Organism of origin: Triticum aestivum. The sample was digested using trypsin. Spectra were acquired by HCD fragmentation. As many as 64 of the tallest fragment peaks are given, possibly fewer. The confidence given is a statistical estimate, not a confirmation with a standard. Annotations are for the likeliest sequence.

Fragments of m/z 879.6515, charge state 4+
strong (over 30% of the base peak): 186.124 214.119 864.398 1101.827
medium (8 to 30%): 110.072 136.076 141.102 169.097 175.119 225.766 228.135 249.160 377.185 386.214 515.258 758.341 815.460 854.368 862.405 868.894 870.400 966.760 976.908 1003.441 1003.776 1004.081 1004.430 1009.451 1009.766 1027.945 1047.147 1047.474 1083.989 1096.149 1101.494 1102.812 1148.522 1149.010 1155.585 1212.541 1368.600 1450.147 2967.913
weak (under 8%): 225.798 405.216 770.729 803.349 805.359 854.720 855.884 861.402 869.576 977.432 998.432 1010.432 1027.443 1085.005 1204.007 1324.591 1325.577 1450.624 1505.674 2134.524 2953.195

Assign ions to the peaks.
175.119 -> y1 +R, 386.214 -> y3 +PN, 515.258 -> y4 +E, 758.341 -> y6 +QD, 868.894 -> y15 2+, 976.908 -> y17 2+ +TD, 1027.443 -> y18 2+ +T, 1083.989 -> y19 2+ +L, 1148.522 -> y20 2+ +E, 1212.541 -> y21 2+ +Q, 854.368 -> y22 3+ +H, 1324.591 -> y23 2+ +S, 966.760 -> y25 3+ +YS, 1009.451 -> y26 3+ +Q, 1047.147 -> y27 3+ +L, 1101.494 -> y28 3+ +Y, 214.119 -> b2 +NV, 377.185 -> b3 +Y, 1204.007 -> y21-NH3 2+, 186.124 -> a2, 405.216 -> internal-YLQ, 110.072 -> imm H, 136.076 -> imm Y, 1027.945 -> y18 2+ isotope, 1047.474 -> y27 3+ isotope, 1101.827 -> y28 3+ isotope

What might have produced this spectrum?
{"NVYLQYSSHQELTTDQSSHGRNPDQDEPNR": "99%"}

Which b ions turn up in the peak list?
b2 and b3.